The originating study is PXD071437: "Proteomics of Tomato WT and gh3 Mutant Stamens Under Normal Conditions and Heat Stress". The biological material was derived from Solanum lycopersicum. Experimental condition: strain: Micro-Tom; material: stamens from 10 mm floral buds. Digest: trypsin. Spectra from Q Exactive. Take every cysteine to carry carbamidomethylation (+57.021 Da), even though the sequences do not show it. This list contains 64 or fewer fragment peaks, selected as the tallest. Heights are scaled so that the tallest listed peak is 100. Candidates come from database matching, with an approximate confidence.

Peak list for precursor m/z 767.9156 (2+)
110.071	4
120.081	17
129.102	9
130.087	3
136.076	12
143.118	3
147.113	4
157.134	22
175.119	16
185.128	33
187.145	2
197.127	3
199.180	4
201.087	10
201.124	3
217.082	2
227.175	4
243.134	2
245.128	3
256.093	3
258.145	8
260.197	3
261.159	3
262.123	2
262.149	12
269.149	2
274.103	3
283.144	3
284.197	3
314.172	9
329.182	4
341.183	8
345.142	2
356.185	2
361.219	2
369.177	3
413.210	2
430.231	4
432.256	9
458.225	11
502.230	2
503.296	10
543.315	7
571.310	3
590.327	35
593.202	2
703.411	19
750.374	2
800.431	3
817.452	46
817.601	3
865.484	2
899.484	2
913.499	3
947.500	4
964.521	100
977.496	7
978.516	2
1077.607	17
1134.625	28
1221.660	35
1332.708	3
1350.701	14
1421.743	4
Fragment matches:
mz,ion
175.119,y1 +R
262.149,y2 +S
361.219,y3 +V
432.256,y4 +A
503.296,y5 +A
590.327,y6 +S
703.411,y7 +L
817.452,y8 +N
964.521,y9 +F
1077.607,y10 +I
1134.625,y11 +G
1221.660,y12 +S
1350.701,y13 +E
1421.743,y14 +A
185.128,b2 +LA
314.172,b3 +E
458.225,b5 +SG
571.310,b6 +I
245.128,y2-NH3
800.431,y8-NH3
947.500,y9-NH3
157.134,a2
430.231,a5
543.315,a6
201.087,int AE
201.124,int LS
217.082,int ES
256.093,int ESG-H2O
258.145,int SGI
261.159,int IF
274.103,int ESG
329.182,int SAAV
345.142,int AESG
120.081,imm. F
Peptide call: LAESGIFNLSAAVSR, 99%
Molecular formula: C67H111N19O22
Error: +1.0 ppm
Matched intensity: 82%
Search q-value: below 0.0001
Protein's organism: Solanum lycopersicum
Precursor neutral mass: 1533.817 Da
Order not fixed by the main ion series: none